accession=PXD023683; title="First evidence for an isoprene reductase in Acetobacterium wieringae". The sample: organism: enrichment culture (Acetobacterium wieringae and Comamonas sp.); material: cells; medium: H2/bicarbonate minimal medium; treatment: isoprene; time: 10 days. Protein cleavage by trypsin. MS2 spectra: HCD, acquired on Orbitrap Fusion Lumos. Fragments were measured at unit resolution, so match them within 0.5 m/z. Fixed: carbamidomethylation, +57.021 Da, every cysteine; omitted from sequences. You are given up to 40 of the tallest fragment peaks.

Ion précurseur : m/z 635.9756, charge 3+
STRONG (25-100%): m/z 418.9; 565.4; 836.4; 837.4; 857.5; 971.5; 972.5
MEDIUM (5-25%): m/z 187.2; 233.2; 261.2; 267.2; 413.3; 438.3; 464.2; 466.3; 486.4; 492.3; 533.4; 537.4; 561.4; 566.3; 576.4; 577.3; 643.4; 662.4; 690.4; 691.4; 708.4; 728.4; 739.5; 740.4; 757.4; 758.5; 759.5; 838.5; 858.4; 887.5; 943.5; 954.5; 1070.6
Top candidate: TLNHVYENVPYYHEK
Est. probability: 0.99
Alternatives: n/a
PTMs: none; Chemical formula: C88H124N22O26; Intensity explained: 76%; Residues the ladder does not order: T1-H4, H13-K15
Explained peaks:
413.3 y3
576.4 y4
739.5 y5
836.4 y6
418.9 y6++
466.3 b4
565.4 b5
728.4 b6
857.5 b7
971.5 b8
486.4 b8++
1070.6 b9
662.4 y10-H2O++
954.5 b8-NH3
187.2 a2
438.3 a4
537.4 a5
566.3 b5 13C
577.3 y4 13C
740.4 y5 13C
837.4 y6 13C
858.4 b7 13C
972.5 b8 13C